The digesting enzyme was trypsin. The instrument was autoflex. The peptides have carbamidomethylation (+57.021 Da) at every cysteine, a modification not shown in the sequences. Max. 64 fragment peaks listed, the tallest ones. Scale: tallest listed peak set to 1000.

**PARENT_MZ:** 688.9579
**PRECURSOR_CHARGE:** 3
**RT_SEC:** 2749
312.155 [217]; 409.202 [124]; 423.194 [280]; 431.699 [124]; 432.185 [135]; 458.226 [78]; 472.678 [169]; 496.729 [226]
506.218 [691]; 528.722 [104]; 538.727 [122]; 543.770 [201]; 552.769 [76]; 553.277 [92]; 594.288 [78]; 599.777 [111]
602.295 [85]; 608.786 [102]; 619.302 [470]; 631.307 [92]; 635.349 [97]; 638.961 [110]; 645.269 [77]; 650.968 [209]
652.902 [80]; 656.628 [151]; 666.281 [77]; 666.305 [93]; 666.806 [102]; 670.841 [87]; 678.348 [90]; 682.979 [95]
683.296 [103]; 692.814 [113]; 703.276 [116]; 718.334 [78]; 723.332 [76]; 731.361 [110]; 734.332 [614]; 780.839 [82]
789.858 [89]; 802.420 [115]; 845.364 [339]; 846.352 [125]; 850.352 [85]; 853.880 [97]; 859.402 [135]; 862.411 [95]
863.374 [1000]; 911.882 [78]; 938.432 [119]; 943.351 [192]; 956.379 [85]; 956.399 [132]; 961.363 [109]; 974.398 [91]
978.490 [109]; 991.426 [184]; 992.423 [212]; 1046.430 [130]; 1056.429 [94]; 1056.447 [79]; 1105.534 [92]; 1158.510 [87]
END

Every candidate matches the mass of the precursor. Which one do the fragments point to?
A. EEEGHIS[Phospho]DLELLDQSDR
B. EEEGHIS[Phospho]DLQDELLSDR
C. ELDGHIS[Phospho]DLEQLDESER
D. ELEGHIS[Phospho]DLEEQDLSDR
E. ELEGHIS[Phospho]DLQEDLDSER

E, ELEGHIS[Phospho]DLQEDLDSER. Matched b and y ions per candidate: 2 for A, 1 for B, 1 for C, 6 for D and 11 for E.

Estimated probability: 99%
Marked peaks: [(506.22, "y4"), (619.30, "y5"), (734.33, "y6"), (863.37, "y7"), (432.19, "y7^2"), (991.43, "y8"), (552.77, "y9^2"), (911.88, "y15^2"), (846.35, "b7"), (961.36, "b8"), (666.28, "b11^2"), (845.36, "y7-H2O"), (423.19, "y7-H2O^2"), (974.40, "y8-NH3"), (943.35, "b8-H2O"), (1056.45, "b9-H2O"), (528.72, "b9-H2O^2"), (731.36, "b13-H3PO4^2"), (683.30, "prec-NH3^3"), (992.42, "y8 iso1")]